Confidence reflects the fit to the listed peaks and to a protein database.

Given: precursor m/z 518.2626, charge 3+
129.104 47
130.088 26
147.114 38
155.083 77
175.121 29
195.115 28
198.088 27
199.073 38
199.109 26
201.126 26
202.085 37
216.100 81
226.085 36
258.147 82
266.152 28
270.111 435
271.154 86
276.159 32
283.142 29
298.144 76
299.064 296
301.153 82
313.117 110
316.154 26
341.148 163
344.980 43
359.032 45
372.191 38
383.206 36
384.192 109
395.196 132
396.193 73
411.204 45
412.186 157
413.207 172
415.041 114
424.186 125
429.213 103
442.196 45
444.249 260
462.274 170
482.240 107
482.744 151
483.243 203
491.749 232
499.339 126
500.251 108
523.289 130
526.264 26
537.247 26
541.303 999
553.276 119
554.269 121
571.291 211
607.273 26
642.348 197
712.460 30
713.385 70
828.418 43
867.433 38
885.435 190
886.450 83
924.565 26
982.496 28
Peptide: QSNVAAPGDATPPAEK (secure, 99%)
Modifications: none
Explained intensity: 76%
Bonds covered: 12 of 15
Taxon: Homo sapiens
Observed mass: 1551.766 Da
Fragment ions: 129.104: y1-H2O, 130.088: y1-NH3, 147.114: y1, 155.083: int(PG), 195.115: int(PP), 198.088: b2-H2O, 199.073: b2-NH3, 199.109: int(TP), 202.085: int(SN), 216.100: b2, 258.147: y2-H2O, 266.152: int(PPA), 270.111: int(PGD), 271.154: y5++, 276.159: y2, 283.142: int(SNV-H2O), 298.144: int(PAE), 301.153: int(SNV), 313.117: b3-NH3, 341.148: int(APGD), 372.191: int(SNVA), 395.196: int(PPAE), 411.204: b4-H2O, 412.186: b4-NH3, 429.213: b4, 442.196: int(PGDAT), 444.249: y4, 482.240: b5-H2O, 482.744: y10-H2O++, 483.243: y10-NH3++, 491.749: y10++, 500.251: b5, 523.289: y5-H2O, 541.303: y5, 553.276: b6-H2O, 554.269: y12-NH3++, 571.291: b6, 642.348: y6, 713.385: y7, 828.418: y8, 867.433: y9-H2O, 885.435: y9, 982.496: y10

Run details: Organism(s): Homo sapiens. Digestion: trypsin. Fragmentation type: HCD.